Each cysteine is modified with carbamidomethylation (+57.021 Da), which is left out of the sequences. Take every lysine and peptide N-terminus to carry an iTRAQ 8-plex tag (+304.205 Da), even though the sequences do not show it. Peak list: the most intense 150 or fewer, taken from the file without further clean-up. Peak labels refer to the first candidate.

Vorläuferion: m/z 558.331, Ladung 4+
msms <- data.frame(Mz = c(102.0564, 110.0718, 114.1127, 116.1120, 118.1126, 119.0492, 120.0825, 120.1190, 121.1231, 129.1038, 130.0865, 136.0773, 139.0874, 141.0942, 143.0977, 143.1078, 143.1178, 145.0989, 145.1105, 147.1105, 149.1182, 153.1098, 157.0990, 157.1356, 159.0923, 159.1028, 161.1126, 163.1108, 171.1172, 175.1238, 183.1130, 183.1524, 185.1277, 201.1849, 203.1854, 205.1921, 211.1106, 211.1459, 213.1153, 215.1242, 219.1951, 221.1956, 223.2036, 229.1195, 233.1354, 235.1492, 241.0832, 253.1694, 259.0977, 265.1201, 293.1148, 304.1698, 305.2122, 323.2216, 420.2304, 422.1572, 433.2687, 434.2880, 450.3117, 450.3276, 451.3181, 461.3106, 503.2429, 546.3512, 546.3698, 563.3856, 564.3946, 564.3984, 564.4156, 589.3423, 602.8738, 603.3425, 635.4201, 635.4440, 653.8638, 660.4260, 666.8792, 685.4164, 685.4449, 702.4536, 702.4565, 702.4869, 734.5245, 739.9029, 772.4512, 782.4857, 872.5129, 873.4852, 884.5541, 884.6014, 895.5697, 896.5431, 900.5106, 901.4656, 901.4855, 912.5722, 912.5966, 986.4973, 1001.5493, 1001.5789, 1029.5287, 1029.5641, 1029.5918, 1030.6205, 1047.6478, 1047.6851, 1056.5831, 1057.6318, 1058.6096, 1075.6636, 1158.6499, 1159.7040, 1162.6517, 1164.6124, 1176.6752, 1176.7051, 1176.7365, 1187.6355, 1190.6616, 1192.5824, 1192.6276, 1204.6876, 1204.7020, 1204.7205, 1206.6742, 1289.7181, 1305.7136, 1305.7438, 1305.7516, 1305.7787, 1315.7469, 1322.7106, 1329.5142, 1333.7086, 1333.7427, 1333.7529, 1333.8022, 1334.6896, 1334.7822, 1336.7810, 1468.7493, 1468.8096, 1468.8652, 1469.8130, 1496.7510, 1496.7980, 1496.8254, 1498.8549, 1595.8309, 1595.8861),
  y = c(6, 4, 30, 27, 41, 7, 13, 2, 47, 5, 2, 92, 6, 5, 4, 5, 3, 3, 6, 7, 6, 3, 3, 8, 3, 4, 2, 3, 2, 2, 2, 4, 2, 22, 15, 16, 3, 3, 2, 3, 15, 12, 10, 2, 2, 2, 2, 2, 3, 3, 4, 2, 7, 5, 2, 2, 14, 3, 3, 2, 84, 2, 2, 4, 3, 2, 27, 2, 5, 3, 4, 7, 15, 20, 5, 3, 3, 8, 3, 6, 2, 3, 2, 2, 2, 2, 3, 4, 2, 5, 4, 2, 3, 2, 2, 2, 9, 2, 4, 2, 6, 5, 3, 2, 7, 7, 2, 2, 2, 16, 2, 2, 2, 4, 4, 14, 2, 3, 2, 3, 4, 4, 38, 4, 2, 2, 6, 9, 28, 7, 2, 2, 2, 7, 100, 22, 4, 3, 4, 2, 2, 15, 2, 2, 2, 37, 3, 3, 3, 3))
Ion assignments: [(102.06, "immonium E"), (114.11, "tag reporter"), (116.11, "tag reporter"), (118.11, "tag reporter"), (120.12, "tag reporter"), (136.08, "immonium Y"), (185.13, "internal AL"), (211.15, "internal PL"), (265.12, "internal YE-CO"), (293.11, "internal YE"), (305.21, "cleaved tag"), (422.16, "internal YEE"), (433.27, "b1"), (434.29, "y1-NH3"), (451.32, "y1"), (546.35, "b2"), (564.39, "y2"), (635.44, "y3"), (685.42, "b3-NH3"), (702.46, "b3"), (739.90, "b9-H2O²⁺"), (782.49, "b4-NH3"), (884.60, "a5"), (895.57, "b5-NH3"), (912.60, "b5"), (1057.63, "b6-H2O"), (1058.61, "b6-NH3"), (1075.66, "b6"), (1176.71, "a7"), (1204.70, "b7"), (1305.74, "a8"), (1315.75, "b8-H2O"), (1333.74, "b8"), (1468.81, "a9"), (1469.81, "a9 isotope"), (1496.80, "b9"), (1595.89, "b10")]
Likeliest peptide: QLRPLYEEYVALK, 99%
Modified residues: only the fixed ones | Elemental formula: C90[13C]14H168N24[15N]2O27 | Share of listed intensity explained: 54% | Backbone bonds with an ion: 11 of 12 | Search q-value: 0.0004 | Measured neutral mass: 2229.295 Da | Order not shown by the fragments: P4-L5

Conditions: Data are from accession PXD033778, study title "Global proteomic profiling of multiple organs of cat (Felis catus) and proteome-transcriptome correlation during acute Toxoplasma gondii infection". Material from Felis catus was analysed. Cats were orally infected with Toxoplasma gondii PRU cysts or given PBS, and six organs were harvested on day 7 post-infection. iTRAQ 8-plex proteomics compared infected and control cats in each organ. Sample conditions: time: 7 days post-infection. Peptides were generated by digestion with trypsin. Recorded on TripleTOF 5600.